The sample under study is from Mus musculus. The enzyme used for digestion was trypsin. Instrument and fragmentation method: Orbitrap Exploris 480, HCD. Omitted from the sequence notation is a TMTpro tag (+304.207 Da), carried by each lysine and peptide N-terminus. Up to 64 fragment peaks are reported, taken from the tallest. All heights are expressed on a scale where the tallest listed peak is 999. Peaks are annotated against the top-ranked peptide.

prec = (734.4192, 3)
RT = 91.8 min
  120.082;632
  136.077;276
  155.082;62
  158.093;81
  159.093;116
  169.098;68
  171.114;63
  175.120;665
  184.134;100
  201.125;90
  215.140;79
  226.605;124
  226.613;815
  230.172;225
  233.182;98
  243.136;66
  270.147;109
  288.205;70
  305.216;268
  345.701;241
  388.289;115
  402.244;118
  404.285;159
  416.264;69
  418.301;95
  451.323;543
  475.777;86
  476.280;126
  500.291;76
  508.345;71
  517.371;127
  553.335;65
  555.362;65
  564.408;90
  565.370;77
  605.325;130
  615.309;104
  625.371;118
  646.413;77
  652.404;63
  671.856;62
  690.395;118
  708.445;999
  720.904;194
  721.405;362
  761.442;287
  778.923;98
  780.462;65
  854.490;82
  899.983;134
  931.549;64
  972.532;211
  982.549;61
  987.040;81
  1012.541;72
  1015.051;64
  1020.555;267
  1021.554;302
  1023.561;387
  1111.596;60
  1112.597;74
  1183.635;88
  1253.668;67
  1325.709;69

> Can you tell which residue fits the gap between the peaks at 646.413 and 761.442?
A gap of 115.029 fits aspartate (D), residue mass 115.027.

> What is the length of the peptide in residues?
It contains 17 residues.

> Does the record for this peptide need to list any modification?
No modification to report.

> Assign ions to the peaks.
175.12 (y1 +R); 416.26 (y3 +LQ); 500.29 (y8++); 720.90 (y13++); 404.29 (b1 +V); 517.37 (b2 +L); 646.41 (b3 +E); 761.44 (b4 +D); 931.55 (b6 +VA); 158.09 (y1-NH3); 854.49 (y7-NH3); 982.55 (y8-NH3); 1111.60 (y9-NH3); 1253.67 (y11-NH3); 305.22 (cleaved tag); 1112.60 (y9-NH3 isotope)

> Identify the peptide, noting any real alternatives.
VLEDVAAAEQGLRELQR - very strong